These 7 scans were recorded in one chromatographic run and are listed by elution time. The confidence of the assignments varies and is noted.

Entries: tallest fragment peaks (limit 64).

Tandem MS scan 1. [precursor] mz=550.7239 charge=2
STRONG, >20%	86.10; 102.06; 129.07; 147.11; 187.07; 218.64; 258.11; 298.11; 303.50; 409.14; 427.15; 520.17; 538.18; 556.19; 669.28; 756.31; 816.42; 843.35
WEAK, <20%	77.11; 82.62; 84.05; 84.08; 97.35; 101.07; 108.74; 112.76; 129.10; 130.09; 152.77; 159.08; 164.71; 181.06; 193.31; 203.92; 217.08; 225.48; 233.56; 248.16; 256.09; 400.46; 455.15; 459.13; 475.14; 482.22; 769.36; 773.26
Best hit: AGESSLEEC[+47.9847]K
Probability correct: 40%
Neutral mass: 1099.433 Da
Peak assignments:
y1	147.11
y2	298.11
y3	427.15
y4	556.19
y5	669.28
y6	756.31
y7	843.35
b2	129.07
b3	258.11
y1-H2O	129.10
y1-NH3	130.09
y3-H2O	409.14
y4-H2O	538.18
a2	101.07
int. GE-CO	159.08
int. GE	187.07
int. ES	217.08
immonium E-H2O	84.05
immonium K-NH3	84.08
immonium L/I	86.10
immonium E	102.06

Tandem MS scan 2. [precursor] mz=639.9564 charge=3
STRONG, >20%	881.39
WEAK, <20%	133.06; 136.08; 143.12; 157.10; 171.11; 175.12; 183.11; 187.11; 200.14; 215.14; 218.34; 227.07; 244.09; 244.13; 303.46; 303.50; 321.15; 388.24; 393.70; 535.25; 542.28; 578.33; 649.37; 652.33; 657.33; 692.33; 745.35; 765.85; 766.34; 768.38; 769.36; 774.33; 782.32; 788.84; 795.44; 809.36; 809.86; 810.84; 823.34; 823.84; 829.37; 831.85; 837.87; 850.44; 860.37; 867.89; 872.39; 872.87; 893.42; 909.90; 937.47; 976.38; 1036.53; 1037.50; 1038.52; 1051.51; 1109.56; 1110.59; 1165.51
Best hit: no confident match
Neutral mass: 1916.847 Da

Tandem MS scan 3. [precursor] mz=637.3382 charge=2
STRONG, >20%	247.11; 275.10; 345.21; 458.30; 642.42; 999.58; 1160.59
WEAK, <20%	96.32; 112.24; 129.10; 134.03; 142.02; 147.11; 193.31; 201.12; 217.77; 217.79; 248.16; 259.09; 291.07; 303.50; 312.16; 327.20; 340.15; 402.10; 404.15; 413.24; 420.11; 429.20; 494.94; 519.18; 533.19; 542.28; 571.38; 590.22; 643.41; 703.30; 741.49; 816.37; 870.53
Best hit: IC[+58.0055]EEVAIIPTK
Probability correct: 90%
Protein's organism: Drosophila melanogaster
Neutral mass: 1272.662 Da
Peak assignments:
y1	147.11
y2	248.16
y3	345.21
y4	458.30
y5	571.38
y6	642.42
y7	741.49
y8	870.53
y9	999.58
y10	1160.59
b2	275.10
b3	404.15
b4	533.19
b6	703.30
y1-H2O	129.10
y3-H2O	327.20
a2	247.11
int. EE	259.09
int. C[+58.0055]E	291.07
int. C[+58.0055]EE-H2O	402.10
int. EVAI	413.24
int. C[+58.0055]EE	420.11
int. EEVA	429.20
int. C[+58.0055]EEV	519.18

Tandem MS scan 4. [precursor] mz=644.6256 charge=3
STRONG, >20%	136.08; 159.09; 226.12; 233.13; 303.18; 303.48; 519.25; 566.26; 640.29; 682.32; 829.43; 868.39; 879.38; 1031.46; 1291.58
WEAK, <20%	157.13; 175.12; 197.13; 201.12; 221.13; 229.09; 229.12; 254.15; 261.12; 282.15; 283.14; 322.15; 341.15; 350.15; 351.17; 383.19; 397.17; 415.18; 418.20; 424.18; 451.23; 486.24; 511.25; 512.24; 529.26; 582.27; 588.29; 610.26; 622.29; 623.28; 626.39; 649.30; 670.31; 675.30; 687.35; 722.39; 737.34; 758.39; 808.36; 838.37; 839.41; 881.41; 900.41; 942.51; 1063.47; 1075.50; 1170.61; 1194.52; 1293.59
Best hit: EGIDPQPYYWYTDQR via the M+1 peak
Probability correct: 99%
Protein's organism: Drosophila melanogaster
Neutral mass: 1930.855 Da (M+1 peak)
Peak assignments:
y1	175.12
y2	303.18
y3	418.20
y4	519.25
y5	682.32
y6	868.39
y7	1031.46
y8	1194.52
y9	1291.58
y13+++	582.27
b4	415.18
b6	640.29
b7	737.34
b8	900.41
b9	1063.47
b3-H2O	282.15
b4-H2O	397.17
b6-H2O	622.29
int. ID-CO	201.12
int. PQ	226.12
int. ID	229.12
int. PY-CO	233.13
int. PY	261.12
int. YW-CO	322.15
int. DPQ	341.15
int. YW	350.15
int. GIDP	383.19
int. PYY	424.18
int. PQPY	486.24
int. PYYW	610.26
int. PQPYY	649.30
immonium Y	136.08
immonium W	159.09

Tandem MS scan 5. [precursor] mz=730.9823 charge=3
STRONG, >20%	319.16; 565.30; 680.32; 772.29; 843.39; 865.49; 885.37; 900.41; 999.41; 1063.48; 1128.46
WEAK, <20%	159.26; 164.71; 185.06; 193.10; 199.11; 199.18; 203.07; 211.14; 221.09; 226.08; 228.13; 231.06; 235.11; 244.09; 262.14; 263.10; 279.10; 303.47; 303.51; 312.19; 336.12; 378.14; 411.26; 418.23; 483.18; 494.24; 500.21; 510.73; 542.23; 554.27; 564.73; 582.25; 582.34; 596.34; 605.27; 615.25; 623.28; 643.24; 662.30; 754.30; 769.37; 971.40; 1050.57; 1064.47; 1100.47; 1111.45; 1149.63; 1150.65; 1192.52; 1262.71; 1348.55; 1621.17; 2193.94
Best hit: DDFQHELNEYGYDFVGDK
Probability correct: 99%
Precursor error: +3.3 ppm
Neutral mass: 2189.925 Da
Peak assignments:
y2	262.14
y3	319.16
y4	418.23
y5	565.30
y6	680.32
y7	843.39
y8	900.41
y9	1063.48
y10	1192.52
y15+++	605.27
b2	231.06
b3	378.14
b5	643.24
b6	772.29
b7	885.37
b8	999.41
b8++	500.21
b9	1128.46
b9++	564.73
b11	1348.55
y6-H2O	662.30
b9-NH3	1111.45
a2	203.07
a5	615.25
a9	1100.47
int. YG-CO	193.10
int. YG	221.09
int. NE-H2O	226.08
int. LN	228.13
int. DF-CO	235.11
int. NE	244.09
int. DF	263.10
int. YD	279.10
int. GYD	336.12
int. GYDF	483.18
int. FQHE	542.23

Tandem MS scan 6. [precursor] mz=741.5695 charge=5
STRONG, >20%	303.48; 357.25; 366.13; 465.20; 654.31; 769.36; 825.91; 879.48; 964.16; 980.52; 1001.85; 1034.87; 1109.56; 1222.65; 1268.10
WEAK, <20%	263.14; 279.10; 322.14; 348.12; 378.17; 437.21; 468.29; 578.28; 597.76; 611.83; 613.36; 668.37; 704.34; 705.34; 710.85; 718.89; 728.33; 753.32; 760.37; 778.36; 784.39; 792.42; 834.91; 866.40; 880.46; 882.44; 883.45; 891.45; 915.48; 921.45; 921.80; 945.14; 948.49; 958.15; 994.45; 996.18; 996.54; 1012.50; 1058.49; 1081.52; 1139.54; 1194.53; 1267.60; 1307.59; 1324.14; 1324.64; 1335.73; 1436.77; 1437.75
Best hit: AYSDYVIGADAIRHENDDLFTLIETHEQQPLK via the M+2 peak
Probability correct: 85%
Protein's organism: Drosophila melanogaster
Neutral mass: 3702.811 Da (M+2 peak)
Peak assignments:
y3	357.25
y5	613.36
y7	879.48
y8	980.52
y9	1109.56
y10	1222.65
y10++	611.83
y11	1335.73
y11++	668.37
y12	1436.77
y12++	718.89
y13++	792.42
y23+++	921.45
y24+++	945.14
y25+++	964.16
y26+++	1001.85
y27+++	1034.87
b3	322.14
y4-NH3	468.29
y17-NH3++	1012.50
b18-H2O++	994.45
int. YV	263.14
int. DY	279.10
int. YSD-H2O	348.12
int. YSD	366.13
int. DYV	378.17
int. SDYV	465.20

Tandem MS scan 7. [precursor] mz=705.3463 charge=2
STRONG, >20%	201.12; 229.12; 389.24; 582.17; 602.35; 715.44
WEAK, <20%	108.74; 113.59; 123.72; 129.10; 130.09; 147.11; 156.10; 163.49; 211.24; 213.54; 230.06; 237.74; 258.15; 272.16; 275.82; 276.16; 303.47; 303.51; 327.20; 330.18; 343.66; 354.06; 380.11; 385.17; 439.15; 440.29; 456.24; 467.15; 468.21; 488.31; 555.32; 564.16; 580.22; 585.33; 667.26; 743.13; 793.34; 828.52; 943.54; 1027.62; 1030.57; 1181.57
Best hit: DIC[+47.9847]SDILNVLEK
Probability correct: 40%
Neutral mass: 1408.678 Da
Peak assignments:
y1	147.11
y2	276.16
y3	389.24
y4	488.31
y5	602.35
y6	715.44
y7	828.52
y8	943.54
y9	1030.57
y10	1181.57
b2	229.12
b3	380.11
b4	467.15
b5	582.17
y1-H2O	129.10
y1-NH3	130.09
y2-H2O	258.15
y5-NH3	585.33
b5-H2O	564.16
a2	201.12
a4	439.15
int. LNV	327.20
int. C[+47.9847]SD	354.06
int. ILNV	440.29
int. DILN	456.24

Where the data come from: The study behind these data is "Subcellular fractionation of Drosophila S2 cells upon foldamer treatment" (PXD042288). Organism: Drosophila melanogaster. Conditions of this sample: material: cultured cells; medium: Schneider's Drosophila medium; time: 48 h. enzyme=trypsin. MS instrument: Q Exactive HF | fragmentation: HCD.